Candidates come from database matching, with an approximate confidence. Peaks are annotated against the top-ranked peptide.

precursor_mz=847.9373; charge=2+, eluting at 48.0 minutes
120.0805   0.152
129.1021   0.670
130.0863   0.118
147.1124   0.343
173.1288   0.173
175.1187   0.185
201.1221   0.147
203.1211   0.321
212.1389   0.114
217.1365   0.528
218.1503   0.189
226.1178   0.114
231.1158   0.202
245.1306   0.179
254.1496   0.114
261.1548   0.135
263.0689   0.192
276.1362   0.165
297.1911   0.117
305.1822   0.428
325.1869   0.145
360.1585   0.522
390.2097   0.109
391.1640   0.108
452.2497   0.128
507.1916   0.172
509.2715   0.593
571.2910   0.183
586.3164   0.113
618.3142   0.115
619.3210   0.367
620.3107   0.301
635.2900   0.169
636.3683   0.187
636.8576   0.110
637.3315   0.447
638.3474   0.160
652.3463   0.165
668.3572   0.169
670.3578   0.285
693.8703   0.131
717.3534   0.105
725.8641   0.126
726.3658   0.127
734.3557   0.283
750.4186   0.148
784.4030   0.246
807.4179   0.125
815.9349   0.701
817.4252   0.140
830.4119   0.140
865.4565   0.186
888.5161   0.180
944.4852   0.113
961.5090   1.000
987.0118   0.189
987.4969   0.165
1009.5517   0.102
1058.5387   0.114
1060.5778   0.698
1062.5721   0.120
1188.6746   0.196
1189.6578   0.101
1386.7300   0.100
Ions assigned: Imm-F = 120.0805, y1-H2O = 129.1021, y1-NH3 = 130.0863, y1 = 147.1124, y2-NH3 = 201.1221, a2 = 217.1365, y2 = 218.1503, b2 = 245.1306, int DM[+15.9949] = 263.0689, int M[+15.9949]K = 276.1362, y3 = 305.1822, int NPI = 325.1869, b3 = 360.1585, int DM[+15.9949]K = 391.1640, y4 = 452.2497, b4 = 507.1916, y5 = 509.2715, b5-CH4SO = 571.2910, y6-H2O = 619.3210, y6-NH3 = 620.3107, b5 = 635.2900, y6 = 637.3315, y12^2 = 668.3572, b6-CH4SO = 670.3578, y13-CH4SO^2 = 693.8703, y13-NH3^2 = 717.3534, y13^2 = 725.8641, y13^2 iso1 = 726.3658, b6 = 734.3557, y7 = 750.4186, b7-CH4SO = 784.4030, parent-CH4SO^2 = 815.9349, y9-NH3 = 944.4852, y9 = 961.5090, b9 = 1058.5387, y10 = 1060.5778, y11 = 1188.6746, y13-CH4SO = 1386.7300
Peptide call: MLDM[+15.9949]KVNPIQGFSAK 0.98
Error: +4.1 ppm | Share of listed intensity explained: 74% | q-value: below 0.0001 | Precursor neutral mass: 1693.860 Da

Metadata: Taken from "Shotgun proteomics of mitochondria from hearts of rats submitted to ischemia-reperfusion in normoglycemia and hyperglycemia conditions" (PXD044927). Organism: Rattus norvegicus. Recorded for this sample: material: cardiac mitochondria; treatment: ex vivo ischemia-reperfusion; medium: hyperglycemic Krebs-Henseleit buffer. Proteolytic enzyme: trypsin. The peptides were measured on Q Exactive HF.